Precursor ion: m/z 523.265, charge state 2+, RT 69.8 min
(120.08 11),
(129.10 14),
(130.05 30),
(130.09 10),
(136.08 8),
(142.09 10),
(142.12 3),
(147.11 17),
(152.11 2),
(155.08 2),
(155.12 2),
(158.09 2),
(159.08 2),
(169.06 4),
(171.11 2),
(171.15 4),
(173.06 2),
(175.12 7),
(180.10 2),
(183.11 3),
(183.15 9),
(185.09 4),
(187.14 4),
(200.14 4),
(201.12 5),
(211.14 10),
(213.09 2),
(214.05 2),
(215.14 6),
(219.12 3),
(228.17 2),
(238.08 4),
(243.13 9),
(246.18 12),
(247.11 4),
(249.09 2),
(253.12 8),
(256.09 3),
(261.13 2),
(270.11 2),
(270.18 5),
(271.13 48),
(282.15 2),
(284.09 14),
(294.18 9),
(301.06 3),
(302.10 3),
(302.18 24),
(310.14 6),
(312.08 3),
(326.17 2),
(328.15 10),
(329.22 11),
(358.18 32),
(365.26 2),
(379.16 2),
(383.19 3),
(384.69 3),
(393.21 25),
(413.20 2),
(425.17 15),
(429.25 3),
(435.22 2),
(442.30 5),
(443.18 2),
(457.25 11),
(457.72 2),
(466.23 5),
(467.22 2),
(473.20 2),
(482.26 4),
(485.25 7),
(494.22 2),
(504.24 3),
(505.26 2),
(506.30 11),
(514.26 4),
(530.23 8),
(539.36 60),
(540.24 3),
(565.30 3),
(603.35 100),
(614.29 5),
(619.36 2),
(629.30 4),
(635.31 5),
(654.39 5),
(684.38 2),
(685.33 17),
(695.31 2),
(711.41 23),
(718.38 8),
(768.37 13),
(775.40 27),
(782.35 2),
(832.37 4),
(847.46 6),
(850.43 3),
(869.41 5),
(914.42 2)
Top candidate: [Formyl]-LEGDPLM[Oxidation]VK
Match confidence: likely
Peak identities: 603.35 -> y(5), 539.36 -> y(5)-CH4SO, 271.13 -> b(2), 358.18 -> int(PLM[Oxidation]), 775.40 -> y(7), 393.21 -> y(3), 302.18 -> y(5) 2+, 711.41 -> y(7)-CH4SO, 147.11 -> y(1), 425.17 -> b(4)-H2O, 284.09 -> int(EGD-H2O), 129.10 -> y(1)-H2O, 246.18 -> y(2), 506.30 -> y(4), 457.25 -> int(PLM[Oxidation]V), 329.22 -> y(3)-CH4SO, 130.09 -> y(1)-NH3, 211.14 -> int(PL), 142.09 -> b(1), 328.15 -> b(3), 183.15 -> int(PL-CO), 243.13 -> a(2), 718.38 -> y(6), 253.12 -> b(2)-H2O, 310.14 -> b(3)-H2O, 635.31 -> b(6)-H2O, 654.39 -> y(6)-CH4SO, 270.18 -> y(5)-CH4SO 2+, 442.30 -> y(4)-CH4SO, 514.26 -> precursor-H2O 2+, 185.09 -> int(DP-CO), 247.11 -> int(M[Oxidation]V), 383.19 -> int(GDPL), 302.10 -> int(EGD), 219.12 -> int(M[Oxidation]V-CO), 173.06 -> int(GD), 473.20 -> int(DPLM[Oxidation]), 443.18 -> b(4), 213.09 -> int(DP), 228.17 -> y(2)-H2O, 261.13 -> int(LM[Oxidation]), 326.17 -> int(DPL), 270.11 -> int(GDP), 782.35 -> b(7)-H2O

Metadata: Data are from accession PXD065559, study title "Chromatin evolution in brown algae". Recorded for this sample: organism: Undaria pinnatifida; medium: Provasoli enriched seawater; extract: acid-extracted histones, in-gel trypsin digest; method: Orbitrap Astral, data-dependent acquisition. Digestion was done with trypsin. The fragmentation method was HCD.